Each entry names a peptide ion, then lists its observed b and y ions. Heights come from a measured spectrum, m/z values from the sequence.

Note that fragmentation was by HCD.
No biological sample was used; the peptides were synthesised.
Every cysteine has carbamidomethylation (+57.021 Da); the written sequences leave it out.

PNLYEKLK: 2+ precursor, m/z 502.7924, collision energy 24
147.113, 260 "y(1)"
212.103, 999 "b(2)"
260.197, 114 "y(2)"
325.187, 401 "b(3)"
373.198, 5 "b(6)^2"
388.292, 161 "y(3)"
397.245, 12 "y(6)^2"
429.740, 50 "b(7)^2"
454.266, 178 "y(7)^2"
488.250, 77 "b(4)"
517.334, 211 "y(4)"
617.293, 116 "b(5)"
680.398, 651 "y(5)"
745.388, 102 "b(6)"
793.482, 854 "y(6)"
858.472, 195 "b(7)"
907.525, 644 "y(7)"

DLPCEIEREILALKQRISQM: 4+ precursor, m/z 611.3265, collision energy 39
150.058, 939 "y(1)"
229.118, 927 "b(2)"
445.747, 222 "y(7)^2"
502.289, 109 "y(8)^2"
537.808, 135 "y(9)^2"
634.334, 161 "y(5)"
653.035, 132 "y(16)^3"
706.378, 184 "y(17)^3"
722.396, 118 "b(18)^3"
738.729, 550 "y(18)^3"
762.393, 999 "y(6)"
793.464, 120 "y(13)^2"
890.488, 949 "y(7)"
979.049, 634 "y(16)^2"
1003.572, 509 "y(8)"
1059.064, 917 "y(17)^2"
1074.609, 461 "y(9)"

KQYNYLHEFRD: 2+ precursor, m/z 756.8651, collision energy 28
257.161, 240 "b(2)"
290.146, 129 "y(2)"
420.224, 205 "b(3)"
437.214, 689 "y(3)"
534.267, 65 "b(4)"
538.762, 41 "b(8)^2"
547.257, 45 "y(8)^2"
566.257, 468 "y(4)"
628.788, 315 "y(9)^2"
690.346, 365 "b(10)^2"
692.818, 629 "y(10)^2"
697.330, 126 "b(5)"
703.316, 876 "y(5)"
810.414, 194 "b(6)"
816.400, 647 "y(6)"
947.473, 158 "b(7)"
979.463, 397 "y(7)"
1076.516, 254 "b(8)"
1093.506, 478 "y(8)"
1223.584, 47 "b(9)"
1256.569, 999 "y(9)"
1384.628, 239 "y(10)"

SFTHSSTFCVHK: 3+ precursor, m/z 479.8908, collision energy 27
147.113, 99 "y(1)"
192.124, 4 "y(3)^2"
235.108, 197 "b(2)"
272.139, 59 "y(4)^2"
280.627, 8 "b(5)^2"
284.172, 192 "y(2)"
324.143, 16 "b(6)^2"
336.155, 30 "b(3)"
345.673, 141 "y(5)^2"
374.667, 15 "b(7)^2"
383.240, 118 "y(3)"
396.197, 71 "y(6)^2"
439.713, 24 "y(7)^2"
473.214, 55 "b(4)"
483.229, 88 "y(8)^2"
543.271, 484 "y(4)"
551.759, 388 "y(9)^2"
560.246, 46 "b(5)"
602.282, 999 "y(10)^2"
646.280, 43 "b(11)^2"
647.278, 49 "b(6)"
675.817, 191 "y(11)^2"
690.339, 258 "y(5)"
748.326, 114 "b(7)"
791.387, 83 "y(6)"
878.419, 86 "y(7)"
895.394, 32 "b(8)"
965.451, 268 "y(8)"
1055.425, 8 "b(9)"
1154.494, 22 "b(10)"